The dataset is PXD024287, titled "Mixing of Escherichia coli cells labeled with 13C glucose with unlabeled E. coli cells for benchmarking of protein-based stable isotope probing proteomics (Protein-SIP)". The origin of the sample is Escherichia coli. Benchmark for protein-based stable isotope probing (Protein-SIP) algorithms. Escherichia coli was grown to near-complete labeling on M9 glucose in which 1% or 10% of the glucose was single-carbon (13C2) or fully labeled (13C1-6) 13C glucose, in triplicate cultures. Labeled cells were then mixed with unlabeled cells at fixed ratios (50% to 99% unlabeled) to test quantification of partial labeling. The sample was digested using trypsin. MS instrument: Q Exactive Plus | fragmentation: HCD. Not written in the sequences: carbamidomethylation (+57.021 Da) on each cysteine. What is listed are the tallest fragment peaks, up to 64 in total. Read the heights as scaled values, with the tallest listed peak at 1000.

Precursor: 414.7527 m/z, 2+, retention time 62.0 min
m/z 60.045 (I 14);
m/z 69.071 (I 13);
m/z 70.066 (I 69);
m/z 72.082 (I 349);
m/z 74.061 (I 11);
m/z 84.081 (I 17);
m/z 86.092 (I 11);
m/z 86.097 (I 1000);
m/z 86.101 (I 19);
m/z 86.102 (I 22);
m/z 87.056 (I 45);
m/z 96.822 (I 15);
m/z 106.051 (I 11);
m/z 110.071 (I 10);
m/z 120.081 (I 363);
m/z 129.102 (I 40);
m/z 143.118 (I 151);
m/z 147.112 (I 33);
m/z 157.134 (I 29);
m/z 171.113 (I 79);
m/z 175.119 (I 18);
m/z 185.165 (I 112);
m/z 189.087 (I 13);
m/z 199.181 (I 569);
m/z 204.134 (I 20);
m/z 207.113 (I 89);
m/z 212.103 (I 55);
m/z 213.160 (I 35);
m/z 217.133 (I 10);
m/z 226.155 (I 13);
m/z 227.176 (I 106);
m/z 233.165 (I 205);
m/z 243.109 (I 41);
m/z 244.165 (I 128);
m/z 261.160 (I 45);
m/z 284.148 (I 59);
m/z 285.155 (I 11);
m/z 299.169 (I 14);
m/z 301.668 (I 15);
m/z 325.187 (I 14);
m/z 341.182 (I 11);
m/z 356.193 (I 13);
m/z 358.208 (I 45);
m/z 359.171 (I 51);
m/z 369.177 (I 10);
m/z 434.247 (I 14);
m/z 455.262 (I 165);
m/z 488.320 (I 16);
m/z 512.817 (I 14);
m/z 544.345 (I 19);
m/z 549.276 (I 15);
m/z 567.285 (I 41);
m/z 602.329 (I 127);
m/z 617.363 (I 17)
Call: LIFPNPK
Certainty: 99%
Mods: none
Elemental formula: C41H65N9O9
Monoisotopic mass: 827.4905 Da
Precursor mass error: +0.4 ppm
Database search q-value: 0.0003
Precursor neutral mass: 827.491 Da
Ions assigned:
m/z 60.045 (I 14) <?>;
m/z 69.071 (I 13) <?>;
m/z 70.066 (I 69) <imm. P>;
m/z 72.082 (I 349) <?>;
m/z 74.061 (I 11) <?>;
m/z 84.081 (I 17) <imm. K-NH3>;
m/z 86.092 (I 11) <?>;
m/z 86.097 (I 1000) <imm. L/I>;
m/z 86.101 (I 19) <?>;
m/z 86.102 (I 22) <?>;
m/z 87.056 (I 45) <imm. N>;
m/z 96.822 (I 15) <?>;
m/z 106.051 (I 11) <?>;
m/z 110.071 (I 10) <?>;
m/z 120.081 (I 363) <imm. F>;
m/z 129.102 (I 40) <y1-H2O>;
m/z 143.118 (I 151) <?>;
m/z 147.112 (I 33) <y1>;
m/z 157.134 (I 29) <?>;
m/z 171.113 (I 79) <?>;
m/z 175.119 (I 18) <?>;
m/z 185.165 (I 112) <?>;
m/z 189.087 (I 13) <?>;
m/z 199.181 (I 569) <a2>;
m/z 204.134 (I 20) <?>;
m/z 207.113 (I 89) <?>;
m/z 212.103 (I 55) <PN internal>;
m/z 213.160 (I 35) <?>;
m/z 217.133 (I 10) <?>;
m/z 226.155 (I 13) <y2-H2O>;
m/z 227.176 (I 106) <b2>;
m/z 233.165 (I 205) <IF-CO internal>;
m/z 243.109 (I 41) <?>;
m/z 244.165 (I 128) <y2>;
m/z 261.160 (I 45) <IF internal>;
m/z 284.148 (I 59) <?>;
m/z 285.155 (I 11) <?>;
m/z 299.169 (I 14) <?>;
m/z 301.668 (I 15) <y5++>;
m/z 325.187 (I 14) <?>;
m/z 341.182 (I 11) <y3-NH3>;
m/z 356.193 (I 13) <?>;
m/z 358.208 (I 45) <y3>;
m/z 359.171 (I 51) <FPN internal>;
m/z 369.177 (I 10) <?>;
m/z 434.247 (I 14) <?>;
m/z 455.262 (I 165) <y4>;
m/z 488.320 (I 16) <?>;
m/z 512.817 (I 14) <?>;
m/z 544.345 (I 19) <?>;
m/z 549.276 (I 15) <?>;
m/z 567.285 (I 41) <?>;
m/z 602.329 (I 127) <y5>;
m/z 617.363 (I 17) <?>